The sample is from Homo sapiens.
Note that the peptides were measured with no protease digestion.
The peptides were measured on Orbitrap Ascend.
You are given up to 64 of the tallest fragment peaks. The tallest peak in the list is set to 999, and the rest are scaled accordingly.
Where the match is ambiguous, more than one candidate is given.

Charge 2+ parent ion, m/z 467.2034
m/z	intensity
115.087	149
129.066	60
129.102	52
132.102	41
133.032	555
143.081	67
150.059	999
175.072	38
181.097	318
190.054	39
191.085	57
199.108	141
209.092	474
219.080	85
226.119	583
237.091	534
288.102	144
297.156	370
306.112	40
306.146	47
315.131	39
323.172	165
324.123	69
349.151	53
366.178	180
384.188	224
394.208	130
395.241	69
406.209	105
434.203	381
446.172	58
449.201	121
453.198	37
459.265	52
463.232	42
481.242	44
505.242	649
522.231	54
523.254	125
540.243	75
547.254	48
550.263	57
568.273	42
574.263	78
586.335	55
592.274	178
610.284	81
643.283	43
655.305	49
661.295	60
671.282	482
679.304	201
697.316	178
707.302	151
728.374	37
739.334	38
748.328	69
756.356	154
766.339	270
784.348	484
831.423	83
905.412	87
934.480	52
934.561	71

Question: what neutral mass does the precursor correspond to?
Neutral mass: 932.392 Da; formula: (m/z − 1.00728) × 2.

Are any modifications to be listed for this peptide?
None to report.

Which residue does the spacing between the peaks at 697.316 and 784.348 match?
The spacing comes out at 87.032. That corresponds to serine (S), residue mass 87.032.

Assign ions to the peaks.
[(150.059, "y1 +M"), (237.091, "y2 +S"), (324.123, "y3 +S"), (707.302, "y7"), (523.254, "b5"), (610.284, "b6 +S"), (697.316, "b7 +S"), (784.348, "b8 +S"), (219.080, "y2-H2O"), (306.112, "y3-H2O"), (209.092, "b2-H2O"), (306.146, "b3-H2O"), (434.203, "b4-H2O"), (505.242, "b5-H2O"), (592.274, "b6-H2O"), (679.304, "b7-H2O"), (766.339, "b8-H2O"), (199.108, "a2"), (756.356, "a8"), (175.072, "int(SS)"), (226.119, "int(PQ)"), (297.156, "int(PQA)"), (323.172, "int(PPQ)"), (384.188, "int(PQAS)"), (394.208, "int(PPQA)"), (481.242, "int(PPQAS)"), (568.273, "int(PPQASS)")]

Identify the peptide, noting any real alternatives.
EPPQASSSM
Certainty: 99%
Competing matches: none found

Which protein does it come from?
Pancreatic progenitor cell differentiation and proliferation factor (PPDPF, Q9H3Y8), residues 79 to 87.